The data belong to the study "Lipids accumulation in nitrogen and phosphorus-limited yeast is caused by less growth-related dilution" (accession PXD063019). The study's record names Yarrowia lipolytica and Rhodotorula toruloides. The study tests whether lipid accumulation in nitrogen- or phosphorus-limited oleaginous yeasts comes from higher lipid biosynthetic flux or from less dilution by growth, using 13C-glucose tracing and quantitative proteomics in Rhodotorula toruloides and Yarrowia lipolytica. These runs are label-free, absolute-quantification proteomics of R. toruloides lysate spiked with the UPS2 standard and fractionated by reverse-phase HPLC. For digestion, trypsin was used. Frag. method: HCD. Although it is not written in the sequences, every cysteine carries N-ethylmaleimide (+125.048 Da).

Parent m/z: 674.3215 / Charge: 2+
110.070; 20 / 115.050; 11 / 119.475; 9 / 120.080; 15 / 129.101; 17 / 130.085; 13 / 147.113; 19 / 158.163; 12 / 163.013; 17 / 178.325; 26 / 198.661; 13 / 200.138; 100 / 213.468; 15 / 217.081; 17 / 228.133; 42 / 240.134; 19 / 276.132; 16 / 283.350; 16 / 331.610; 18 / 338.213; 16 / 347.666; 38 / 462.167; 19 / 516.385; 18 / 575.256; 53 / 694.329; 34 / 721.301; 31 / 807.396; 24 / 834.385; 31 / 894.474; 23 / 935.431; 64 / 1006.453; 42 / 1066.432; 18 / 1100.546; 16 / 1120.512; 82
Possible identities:
#1 NLNATLEDTDGGK (prob. 99%)
Molecular formula: C54H90N16O24
Calculated monoisotopic mass: 1346.6314 Da
Error: -2.2 ppm
Matched intensity: 46%
Bond coverage: 5 of 12
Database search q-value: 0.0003
Labelled peaks: a2 (200.14), y11 (1120.51), y9 (935.43), b2 (228.13), y8 (834.39), y7 (721.30), y1 (147.11), y1-H2O (129.10), int. DT (217.08), y1-NH3 (130.09), int. GG (115.05)